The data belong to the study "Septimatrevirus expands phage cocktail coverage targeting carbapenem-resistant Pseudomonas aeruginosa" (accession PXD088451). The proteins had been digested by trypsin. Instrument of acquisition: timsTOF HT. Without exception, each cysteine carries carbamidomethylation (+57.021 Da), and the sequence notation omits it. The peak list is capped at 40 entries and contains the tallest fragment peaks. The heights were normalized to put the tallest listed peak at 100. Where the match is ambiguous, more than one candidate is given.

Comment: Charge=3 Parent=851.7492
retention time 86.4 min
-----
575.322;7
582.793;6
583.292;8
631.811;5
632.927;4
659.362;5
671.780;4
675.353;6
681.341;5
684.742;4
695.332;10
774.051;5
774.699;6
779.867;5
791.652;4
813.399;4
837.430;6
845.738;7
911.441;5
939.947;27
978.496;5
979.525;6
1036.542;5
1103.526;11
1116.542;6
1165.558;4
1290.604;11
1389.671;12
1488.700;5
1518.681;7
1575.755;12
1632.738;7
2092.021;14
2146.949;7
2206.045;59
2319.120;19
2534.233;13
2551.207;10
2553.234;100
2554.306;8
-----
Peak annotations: 2553.234: parent; 2206.045: y19; 939.947: y16^2; 2319.120: y20; 2092.021: y18; 1575.755: b13; 1389.671: b12; 1290.604: b11; 1103.526: y19^2; 695.332: b12^2; 1632.738: b14; 845.738: parent-H2O^3; 2146.949: b19; 675.353: b6; 582.793: y10^2; 779.867: b13-NH3^2; 978.496: y9
Suggested sequence: SFINNVPHM[Oxidation]SFVWGDDNVAFLK (prob. 0.90)
Modifications: oxidation on M9
Calculated mass: 2552.2158 Da
Neutral mass: 2552.226 Da
Stretches of unproven order: S1-F2, N5-V6, P7-F11, D15-A19, F20-K22